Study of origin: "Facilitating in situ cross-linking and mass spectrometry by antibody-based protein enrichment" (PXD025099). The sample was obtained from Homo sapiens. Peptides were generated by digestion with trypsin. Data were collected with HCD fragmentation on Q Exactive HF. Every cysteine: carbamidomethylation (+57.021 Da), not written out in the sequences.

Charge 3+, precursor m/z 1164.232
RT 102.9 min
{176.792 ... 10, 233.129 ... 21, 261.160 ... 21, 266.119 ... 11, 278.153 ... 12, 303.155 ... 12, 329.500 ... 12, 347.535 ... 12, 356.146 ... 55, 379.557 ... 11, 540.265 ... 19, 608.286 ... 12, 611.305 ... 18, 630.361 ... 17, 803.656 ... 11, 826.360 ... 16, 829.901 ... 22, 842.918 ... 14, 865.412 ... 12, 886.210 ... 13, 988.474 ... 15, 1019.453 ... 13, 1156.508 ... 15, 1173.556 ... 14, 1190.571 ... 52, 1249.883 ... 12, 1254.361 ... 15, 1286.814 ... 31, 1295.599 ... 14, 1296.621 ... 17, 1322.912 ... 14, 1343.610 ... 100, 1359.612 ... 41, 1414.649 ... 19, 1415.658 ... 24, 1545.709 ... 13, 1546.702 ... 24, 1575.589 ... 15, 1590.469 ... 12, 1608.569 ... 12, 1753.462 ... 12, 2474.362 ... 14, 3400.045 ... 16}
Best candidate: IFVGNVDGADTTPEELAALFAPYGTVM(+15.99)SCAVMK
Certainty: 85%
Close rivals: IFVGNVDGADTTPEELAALFAP(+15.99)YGTVMSCAVMK [5%]
Localization is not certain.
Molecular formula: C154H240N36O50S3
Share of listed intensity explained: 35%
Cleavages seen: 8 of 32
Protein match: RNA-binding protein 14 (RBM14, Q96PK6)
Location: 3-35
Taxon: Homo sapiens
Peak identities (first sequence):
internal PEE 356.146
b12+ 1190.571
y12+ 1359.612
b15+ isotope 1546.702
b2+ 261.160
internal PEELA 540.265
internal PEELAA 611.305
b6+ 630.361
b10+ 988.474
b15+ 1545.709
y5+ 608.286
y2+ 278.153